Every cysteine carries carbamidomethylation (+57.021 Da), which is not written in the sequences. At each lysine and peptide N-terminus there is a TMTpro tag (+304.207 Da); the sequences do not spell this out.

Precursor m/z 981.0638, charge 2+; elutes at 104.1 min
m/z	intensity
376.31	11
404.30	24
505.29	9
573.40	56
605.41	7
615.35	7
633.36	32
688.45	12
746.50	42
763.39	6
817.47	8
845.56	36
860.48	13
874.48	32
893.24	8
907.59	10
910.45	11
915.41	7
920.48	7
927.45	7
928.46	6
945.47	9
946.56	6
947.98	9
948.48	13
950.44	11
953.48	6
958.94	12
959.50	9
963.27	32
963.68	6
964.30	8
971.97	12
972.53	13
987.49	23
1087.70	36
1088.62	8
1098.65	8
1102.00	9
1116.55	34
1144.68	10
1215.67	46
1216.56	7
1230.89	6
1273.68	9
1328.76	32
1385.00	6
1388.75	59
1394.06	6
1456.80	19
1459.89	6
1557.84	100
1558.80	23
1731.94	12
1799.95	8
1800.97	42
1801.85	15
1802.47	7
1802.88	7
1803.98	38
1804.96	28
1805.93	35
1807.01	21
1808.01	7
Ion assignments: 573.40 y5; 688.45 y6 +D; 874.48 y8 +GE; 987.49 y9 +L; 1116.55 y10 +E; 1215.67 y11 +V; 1328.76 y12 +I; 1456.80 y13 +Q; 1557.84 y14 +T; 404.30 b1 +V; 505.29 b2 +T; 633.36 b3 +Q; 746.50 b4 +I; 845.56 b5 +V; 1087.70 b7 +EL; 1144.68 b8 +G; 1273.68 b9 +E; 1388.75 b10 +D; 1459.89 b11 +A; 1098.65 y10-H2O; 615.35 b3-H2O; 376.31 a1; 605.41 a3; 971.97 parent-H2O++; 1088.62 b7 isotope; 1216.56 y11 isotope; 1558.80 y14 isotope
Proposed peptides: {"VTQIVELGEDALTLR": "99%"}
Modified residues: only the fixed ones
Theoretical neutral mass: 1960.1165 Da
Precursor error: -1.8 ppm
Matched intensity: 60%
Taxon: Streptomyces formicae
Precursor neutral mass: 1960.113 Da
Order taken from the database: L12-R15

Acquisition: Taxon: Streptomyces formicae. Experimental condition: material: whole-cell biomass; medium: SFM agar; time: 5 days growth. Proteolysis was carried out with trypsin. These are CID spectra acquired on Orbitrap Eclipse. Low-resolution MS/MS; allow 0.5 m/z on fragment masses.